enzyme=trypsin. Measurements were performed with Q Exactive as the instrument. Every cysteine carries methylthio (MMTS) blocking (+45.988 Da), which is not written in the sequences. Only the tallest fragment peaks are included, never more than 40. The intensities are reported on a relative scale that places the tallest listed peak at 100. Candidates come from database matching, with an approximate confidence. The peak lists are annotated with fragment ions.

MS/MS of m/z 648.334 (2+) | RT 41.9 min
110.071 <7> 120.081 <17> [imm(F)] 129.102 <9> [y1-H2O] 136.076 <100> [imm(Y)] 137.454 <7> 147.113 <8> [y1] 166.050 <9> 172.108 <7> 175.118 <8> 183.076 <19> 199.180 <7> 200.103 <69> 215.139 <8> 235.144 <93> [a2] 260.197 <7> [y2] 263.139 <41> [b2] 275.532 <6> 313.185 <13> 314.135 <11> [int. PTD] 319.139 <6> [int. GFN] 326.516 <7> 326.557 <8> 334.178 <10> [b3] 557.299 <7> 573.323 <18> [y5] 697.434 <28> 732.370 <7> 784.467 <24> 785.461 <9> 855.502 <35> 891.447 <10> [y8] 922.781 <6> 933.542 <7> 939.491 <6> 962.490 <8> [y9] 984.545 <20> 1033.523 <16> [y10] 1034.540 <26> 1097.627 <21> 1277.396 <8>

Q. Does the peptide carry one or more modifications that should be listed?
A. No, there is none to report.

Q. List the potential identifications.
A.
1. YVAAGFNPTDLK, probability 0.99
Another precursor seems to contribute: AQLEASPLAQLR (2+, m/z 648.87): y1 175.118, b2 200.103, b3 313.185, y6 697.434, y7 784.467, y8 855.502, y9 984.545, y10 1097.627